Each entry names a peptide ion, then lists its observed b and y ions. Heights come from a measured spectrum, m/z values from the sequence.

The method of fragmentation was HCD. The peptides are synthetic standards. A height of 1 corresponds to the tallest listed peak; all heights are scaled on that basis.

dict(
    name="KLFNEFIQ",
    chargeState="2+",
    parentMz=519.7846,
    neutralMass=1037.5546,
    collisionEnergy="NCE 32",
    mz=np.array([147.076,242.186,260.160,316.674,389.255,390.208,503.298,632.340,779.409,892.493]),
    relInt=np.array([1.00,0.03,0.16,0.01,0.06,0.02,0.03,0.28,0.37,0.16]),
    assignment=["y1","b2","y2","b5^2","b3","b6^2","b4","b5","b6","b7"]
)

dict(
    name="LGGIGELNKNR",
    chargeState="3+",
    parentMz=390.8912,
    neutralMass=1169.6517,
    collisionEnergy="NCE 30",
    mz=np.array([171.113,175.119,228.134,289.162,322.696,387.217,415.728,417.257,472.270,500.780,527.282,529.291,531.300,644.384,773.426,830.448]),
    relInt=np.array([0.20,0.08,0.14,0.10,0.08,0.10,0.60,0.12,0.22,0.26,0.03,1.00,0.37,0.39,0.17,0.85]),
    assignment=["b2","y1","b3","y2","y5^2","y6^2","y7^2","y3","y8^2","y9^2","b6","y10^2","y4","y5","y6","y7"]
)

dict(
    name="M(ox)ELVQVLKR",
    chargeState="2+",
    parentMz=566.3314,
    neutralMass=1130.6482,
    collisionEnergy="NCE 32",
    mz=np.array([175.119,277.085,303.214,322.216,371.750,390.169,416.298,428.292,489.238,492.814,515.366,617.296,643.425,716.365,742.493,855.577,984.620]),
    relInt=np.array([0.31,0.62,0.17,0.03,0.08,0.79,0.25,0.21,0.10,0.06,0.33,0.04,0.97,0.03,1.00,0.63,0.13]),
    assignment=["y1","b2","y2","y5^2","y6^2","b3","y3","y7^2","b4","y8^2","y4","b5","y5","b6","y6","y7","y8"]
)

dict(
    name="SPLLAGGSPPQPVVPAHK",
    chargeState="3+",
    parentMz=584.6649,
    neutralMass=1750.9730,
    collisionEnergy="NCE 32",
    mz=np.array([147.113,185.092,284.172,298.176,355.209,374.229,411.260,452.262,482.297,535.311,539.319,551.330,596.340,650.398,683.372,747.451,780.425,875.510,877.478,972.562,1005.536]),
    relInt=np.array([0.07,0.12,0.15,0.22,0.03,0.23,0.15,0.74,0.13,0.36,0.02,0.24,0.07,0.08,0.52,1.00,0.06,0.02,0.02,0.11,0.04]),
    assignment=["y1","b2","y2","b3","y3","y7^2","b4","y4","b5","y10^2","b6","y5","b7","y6","b8","y7","b9","y8","b10","y9","b11"]
)

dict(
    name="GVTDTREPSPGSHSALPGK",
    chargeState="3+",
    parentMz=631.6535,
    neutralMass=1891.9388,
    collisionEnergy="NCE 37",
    mz=np.array([147.113,157.097,204.134,258.145,301.187,355.203,380.185,398.719,414.271,427.230,474.219,475.756,485.308,572.340,592.781,630.321,632.320,661.310,704.826,709.399,740.345,759.363,760.894,796.431,796.887,818.408,853.453,856.416,868.932,943.448,950.505,1097.522,1134.590,1184.554]),
    relInt=np.array([0.20,0.23,0.27,0.03,1.00,0.07,0.01,0.03,0.10,0.02,0.03,0.14,0.04,0.11,0.01,0.05,0.10,0.09,0.17,0.03,0.13,0.14,0.09,0.02,0.06,0.04,0.04,0.01,0.10,0.18,0.08,0.05,0.01,0.09]),
    assignment=["y1","b2","y2","b3","y3","y7^2","b7^2","y8^2","y4","y9^2","b5","y10^2","y5","y6","b12^2","b6","y13^2","b13^2","b14^2","y7","b15^2","b7","y15^2","y8","b16^2","y16^2","y9","b8","y17^2","b9","y10","b11","y12","b12"]
)

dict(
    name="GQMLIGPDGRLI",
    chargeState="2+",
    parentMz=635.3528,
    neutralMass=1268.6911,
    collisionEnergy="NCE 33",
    mz=np.array([186.087,245.186,317.128,335.698,364.208,430.212,458.309,543.296,573.336,670.388,727.410,840.494,953.578,1084.618]),
    relInt=np.array([0.53,0.01,0.40,0.02,0.01,0.13,0.26,0.02,0.02,0.24,1.00,0.53,0.18,0.12]),
    assignment=["b2","y2","b3","y6^2","y7^2","b4","y4","b5","y5","y6","y7","y8","y9","y10"]
)

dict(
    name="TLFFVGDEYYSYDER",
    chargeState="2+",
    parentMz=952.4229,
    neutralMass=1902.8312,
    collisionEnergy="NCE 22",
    mz=np.array([175.119,215.139,304.162,362.207,419.188,509.276,582.252,608.344,665.366,669.284,698.289,771.823,780.393,832.347,845.357,909.435,995.411,1072.499,1124.453,1235.562,1239.480,1296.501,1322.594,1395.570,1542.638,1689.707]),
    relInt=np.array([0.02,0.19,0.07,0.30,0.07,0.22,0.05,0.19,0.03,0.19,0.06,0.14,0.03,0.19,0.38,0.05,0.18,0.05,0.10,0.05,0.15,1.00,0.02,0.40,0.21,0.09]),
    assignment=["y1","b2","y2","b3","y3","b4","y4","b5","b6","y5","y11^2","y12^2","b7","y6","y13^2","b8","y7","b9","y8","b10","y9","y10","b11","y11","y12","y13"]
)

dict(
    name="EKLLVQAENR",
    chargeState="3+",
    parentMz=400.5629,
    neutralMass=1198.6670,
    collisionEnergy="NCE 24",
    mz=np.array([175.119,245.124,258.145,289.162,309.154,358.688,371.229,418.204,484.313,489.242,535.819,583.381,617.300,711.440,716.369]),
    relInt=np.array([0.05,0.06,0.07,0.28,0.05,0.01,0.05,0.33,0.16,1.00,0.02,0.07,0.41,0.01,0.02]),
    assignment=["y1","y4^2","b2","y2","y5^2","y6^2","b3","y3","b4","y4","y9^2","b5","y5","b6","y6"]
)

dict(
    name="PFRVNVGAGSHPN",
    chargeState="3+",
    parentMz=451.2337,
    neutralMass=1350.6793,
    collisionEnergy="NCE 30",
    mz=np.array([133.061,230.114,245.128,250.653,291.635,307.674,357.208,367.172,385.719,401.230,421.238,449.748,454.204,500.298,511.226,554.286,561.794,582.263,614.341,627.821,639.284,713.409,738.353,770.431,841.468,898.489,985.521]),
    relInt=np.array([0.13,1.00,0.02,0.02,0.03,0.56,0.09,0.06,0.10,0.07,0.03,0.03,0.03,0.05,0.35,0.09,0.08,0.23,0.61,0.48,0.51,0.08,0.03,0.11,0.02,0.06,0.17]),
    assignment=["y1","y2","b2","b4^2","y6^2","b5^2","b6^2","y3","b7^2","b3","b8^2","b9^2","y4","b4","y5","y11^2","b11^2","y6","b5","y12^2","y7","b6","y8","b7","b8","b9","b10"]
)

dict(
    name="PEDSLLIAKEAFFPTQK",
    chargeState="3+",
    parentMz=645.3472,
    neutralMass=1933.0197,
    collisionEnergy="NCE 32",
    mz=np.array([147.113,227.103,275.171,342.130,376.219,429.162,473.272,542.246,548.295,548.798,583.814,584.316,620.340,640.356,655.330,657.851,696.898,731.385,753.440,767.409,768.414,796.956,838.446,839.451,854.469,918.991,967.488,1095.583,1096.589,1166.620,1167.626,1279.704,1314.694,1392.789,1461.762]),
    relInt=np.array([0.15,0.40,0.13,0.50,0.10,0.20,1.00,0.32,0.19,0.21,0.11,0.17,0.37,0.11,0.66,0.03,0.11,0.01,0.04,0.29,0.33,0.08,0.42,0.33,0.34,0.30,0.55,0.22,0.13,0.29,0.21,0.11,0.03,0.03,0.03]),
    assignment=["y1","b2","y2","b3","y3","b4","y4","b5","y9^2","b10^2","y10^2","b11^2","y5","y11^2","b6","b12^2","y12^2","b13^2","y13^2","y6","b7","y14^2","y7","b8","y15^2","y16^2","y8","y9","b10","y10","b11","y11","b12","y12","b13"]
)